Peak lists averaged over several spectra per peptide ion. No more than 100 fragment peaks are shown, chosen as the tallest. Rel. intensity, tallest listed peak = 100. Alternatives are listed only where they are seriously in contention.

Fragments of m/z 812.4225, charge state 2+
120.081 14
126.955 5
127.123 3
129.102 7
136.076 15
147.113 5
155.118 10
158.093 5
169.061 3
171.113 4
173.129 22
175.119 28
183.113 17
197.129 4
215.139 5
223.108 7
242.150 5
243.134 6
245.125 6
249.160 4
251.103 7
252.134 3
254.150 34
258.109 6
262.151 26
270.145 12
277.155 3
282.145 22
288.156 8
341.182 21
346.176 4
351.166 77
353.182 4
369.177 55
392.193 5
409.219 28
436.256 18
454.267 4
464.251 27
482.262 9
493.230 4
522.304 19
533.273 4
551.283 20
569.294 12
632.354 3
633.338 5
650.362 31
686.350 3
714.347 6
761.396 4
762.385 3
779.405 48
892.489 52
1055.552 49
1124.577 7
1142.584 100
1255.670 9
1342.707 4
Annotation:
- y1 +R, 175.119
- y2 +S, 262.151
- y3 +F, 409.219
- y4 +L, 522.304
- y5 +Q, 650.362
- y6 +E, 779.405
- y7 +L, 892.489
- y8 +Y, 1055.552
- y9 +S, 1142.584
- y10 +L, 1255.670
- y11 +S, 1342.707
- b2 +Q(-17.03)G, 169.061
- b3 +I, 282.145
- b4 +S, 369.177
- b5 +L, 482.262
- b6 +S, 569.294
- y1-17, 158.093
- y2-17, 245.125
- y3-17, 392.193
- y5-18, 632.354
- y5-17, 633.338
- y6-18, 761.396
- y6-17, 762.385
- y9-18, 1124.577
- b4-18, 351.166
- b5-18, 464.251
- b6-18, 551.283
- b7-18, 714.347
- a3, 254.150
- a4, 341.182
- a5, 454.267
- internal GI, 171.113
- internal LE-28, 215.139
- internal SY-28, 223.108
- internal QL, 242.150
- internal LE, 243.134
- internal YL-28, 249.160
- internal SY, 251.103
- internal EQ, 258.109
- internal SLS-18, 270.145
- internal YL, 277.155
- internal SLS, 288.156
- internal SYLE, 493.230
- imm F, 120.081
- imm Y, 136.076
Interpretation: Q(-17.03)GISLSYLEQLFSR
Est. probability: 0.99
Elemental formula: C74H114N18O23; Theoretical neutral mass: 1622.8304 Da; Source protein: HTH-type transcriptional regulator IscR (iscR, P0AGK8); Residues: 35-48; Organism: Escherichia coli

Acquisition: Organism(s): Escherichia coli. The experiment used HCD for fragmentation.